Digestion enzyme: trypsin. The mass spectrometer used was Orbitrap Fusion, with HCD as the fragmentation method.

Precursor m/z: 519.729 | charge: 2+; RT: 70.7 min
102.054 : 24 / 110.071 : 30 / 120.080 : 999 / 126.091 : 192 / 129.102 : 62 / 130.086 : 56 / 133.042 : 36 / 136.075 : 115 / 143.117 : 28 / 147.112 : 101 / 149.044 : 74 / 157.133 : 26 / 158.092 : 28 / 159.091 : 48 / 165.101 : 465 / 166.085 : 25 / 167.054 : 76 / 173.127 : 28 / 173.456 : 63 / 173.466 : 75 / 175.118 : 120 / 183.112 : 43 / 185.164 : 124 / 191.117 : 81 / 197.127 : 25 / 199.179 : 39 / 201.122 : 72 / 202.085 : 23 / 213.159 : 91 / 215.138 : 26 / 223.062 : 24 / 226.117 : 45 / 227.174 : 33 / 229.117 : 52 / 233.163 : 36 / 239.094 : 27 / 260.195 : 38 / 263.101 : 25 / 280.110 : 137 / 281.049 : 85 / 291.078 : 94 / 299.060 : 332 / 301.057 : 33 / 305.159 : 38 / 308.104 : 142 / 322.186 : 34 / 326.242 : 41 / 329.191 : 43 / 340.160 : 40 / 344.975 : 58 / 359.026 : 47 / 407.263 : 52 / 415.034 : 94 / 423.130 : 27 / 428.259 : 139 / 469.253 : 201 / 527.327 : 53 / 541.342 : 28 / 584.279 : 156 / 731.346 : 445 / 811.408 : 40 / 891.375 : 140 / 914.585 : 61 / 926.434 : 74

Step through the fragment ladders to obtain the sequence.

The precursor's neutral mass is 1037.443 Da, given m/z 519.729 and charge 2+.

Starting from water plus a proton (19.018), the y series reads from the C-terminus:
y1 175.118: +156.100 = R
y2 322.186: +147.068 = F
y3 469.253: +147.067 = F
y4 584.279: +115.026 = D
y5 731.346: +147.067 = F
y6 891.375: +160.029 = C(+57.02)
Last y ion to whole peptide (MH+): 147.08 = F

The assignment is FC(cam)FDFFR, and calculation gives its mass as 1037.443 Da.

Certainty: 99%
What each peak is: immonium F (120.08), immonium C(cam) (133.04), y1-NH3 (158.09), y1 (175.12), a2 (280.11), y2-NH3 (305.16), b2 (308.10), y2 (322.19), int(C(cam)FD) (423.13), y3 (469.25), y4 (584.28), y5 (731.35), y6 (891.38)